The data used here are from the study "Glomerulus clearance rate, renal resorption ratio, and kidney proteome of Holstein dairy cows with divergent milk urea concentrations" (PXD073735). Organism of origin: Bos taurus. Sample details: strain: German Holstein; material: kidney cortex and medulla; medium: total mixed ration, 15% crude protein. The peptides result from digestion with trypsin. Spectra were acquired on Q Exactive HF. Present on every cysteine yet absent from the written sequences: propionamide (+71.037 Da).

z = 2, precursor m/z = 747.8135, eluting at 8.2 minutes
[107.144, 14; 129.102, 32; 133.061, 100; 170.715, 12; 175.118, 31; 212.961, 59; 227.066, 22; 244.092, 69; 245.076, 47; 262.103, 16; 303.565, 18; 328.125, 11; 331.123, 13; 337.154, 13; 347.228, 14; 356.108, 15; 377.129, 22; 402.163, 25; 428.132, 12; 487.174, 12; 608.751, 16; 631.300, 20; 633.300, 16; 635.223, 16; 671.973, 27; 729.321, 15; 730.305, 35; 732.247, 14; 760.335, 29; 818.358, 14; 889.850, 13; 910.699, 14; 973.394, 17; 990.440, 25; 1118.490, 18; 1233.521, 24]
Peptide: KNTGTEETEQDEN
Estimated confidence: 99%
Next best: nothing close
Modified residues: none | Formula: C57H91N17O30 | Theoretical neutral mass: 1493.6118 Da | Precursor error: +0.4 ppm | Intensity explained: 48% | Source protein: Guanylate cyclase soluble subunit beta-1 (GUCY1B1, P16068) | Protein's organism: Bos taurus | Order not fixed by the main ion series: K1-E6, T8-E9
Assigned peaks:
y1: 133.061
y2-H2O: 244.092
y2-NH3: 245.076
y2: 262.103
y3: 377.129
y4-H2O: 487.174
b11-NH3^2: 608.751
b6: 631.300
b7: 760.335
b9-NH3: 973.394
b9: 990.440
b10: 1118.490
b11: 1233.521